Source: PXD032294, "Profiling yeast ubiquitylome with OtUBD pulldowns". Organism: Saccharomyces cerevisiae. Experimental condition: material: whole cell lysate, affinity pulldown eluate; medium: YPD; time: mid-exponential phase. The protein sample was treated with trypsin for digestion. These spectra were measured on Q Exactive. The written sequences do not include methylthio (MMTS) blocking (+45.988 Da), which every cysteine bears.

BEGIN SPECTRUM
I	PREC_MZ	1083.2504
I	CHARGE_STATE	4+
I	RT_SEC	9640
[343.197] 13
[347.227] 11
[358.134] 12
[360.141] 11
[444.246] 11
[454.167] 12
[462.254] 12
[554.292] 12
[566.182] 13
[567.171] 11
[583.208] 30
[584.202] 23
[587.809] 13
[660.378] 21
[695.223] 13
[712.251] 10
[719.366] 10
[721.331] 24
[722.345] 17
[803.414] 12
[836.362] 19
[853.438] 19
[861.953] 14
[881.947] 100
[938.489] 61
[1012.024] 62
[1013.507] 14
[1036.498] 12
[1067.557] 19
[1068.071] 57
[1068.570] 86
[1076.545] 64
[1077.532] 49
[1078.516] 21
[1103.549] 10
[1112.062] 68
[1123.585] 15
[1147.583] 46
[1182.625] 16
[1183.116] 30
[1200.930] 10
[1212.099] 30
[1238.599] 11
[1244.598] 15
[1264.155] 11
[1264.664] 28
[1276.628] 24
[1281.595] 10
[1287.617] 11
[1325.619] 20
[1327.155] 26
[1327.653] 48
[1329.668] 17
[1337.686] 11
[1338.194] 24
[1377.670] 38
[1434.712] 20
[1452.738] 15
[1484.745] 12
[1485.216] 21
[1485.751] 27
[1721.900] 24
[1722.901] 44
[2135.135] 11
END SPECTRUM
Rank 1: ENNNEEFNAYHTLTTEEAAEFIGTSLTEGLTQDESLRR [0.90]
Mods: none; Matched intensity: 46%; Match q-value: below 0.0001; Neutral mass: 4328.972 Da; Order taken from the database: E1-N3, N4-H11, T12-L13, T24-E28, G29-D33, E34-R38
Fragment ions: 343.197 (int LTQ); 358.134 (b3+); 360.141 (int TEE); 454.167 (b4-H2O+); 583.208 (b5-H2O+); 587.809 (y10++); 660.378 (y5+); 712.251 (b6-H2O+); 853.438 (y15++); 881.947 (y16++); 938.489 (y17++); 1012.024 (y18++); 1076.545 (y19++); 1103.549 (y20-NH3++); 1112.062 (y20++); 1147.583 (y21++); 1212.099 (y22++); 1276.628 (y23++); 1327.155 (y24++); 1327.653 (y24++ M+1); 1377.670 (y25++); 1484.745 (y27++)